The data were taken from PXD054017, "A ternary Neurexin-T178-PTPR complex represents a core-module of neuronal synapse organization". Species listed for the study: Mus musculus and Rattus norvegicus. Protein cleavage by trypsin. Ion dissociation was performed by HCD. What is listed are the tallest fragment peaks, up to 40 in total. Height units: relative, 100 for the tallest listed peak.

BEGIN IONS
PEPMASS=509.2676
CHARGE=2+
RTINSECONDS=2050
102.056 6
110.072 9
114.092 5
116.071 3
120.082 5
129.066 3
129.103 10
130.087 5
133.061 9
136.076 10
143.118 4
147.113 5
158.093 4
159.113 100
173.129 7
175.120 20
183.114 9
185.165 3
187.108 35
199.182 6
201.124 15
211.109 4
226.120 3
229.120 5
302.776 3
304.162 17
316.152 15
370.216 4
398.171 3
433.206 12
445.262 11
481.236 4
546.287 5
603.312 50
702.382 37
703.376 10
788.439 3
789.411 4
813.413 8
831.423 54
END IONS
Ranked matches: {"SVEVGLEER": 0.99}
Molecular formula: C42H72N12O17 | Share of listed intensity explained: 73% | Backbone bonds with an ion: 7 of 8 | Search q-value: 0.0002 | Measured neutral mass: 1016.521 Da
Identified fragments: immonium E (102.056), y1-NH3 (158.093), a2 (159.113), y1 (175.120), b2 (187.108), internal VE-CO (201.124), internal VE-H2O (211.109), internal VE (229.120), y2 (304.162), b3 (316.152), y3 (433.206), y4 (546.287), y5 (603.312), y6 (702.382), y7-H2O (813.413), y7 (831.423)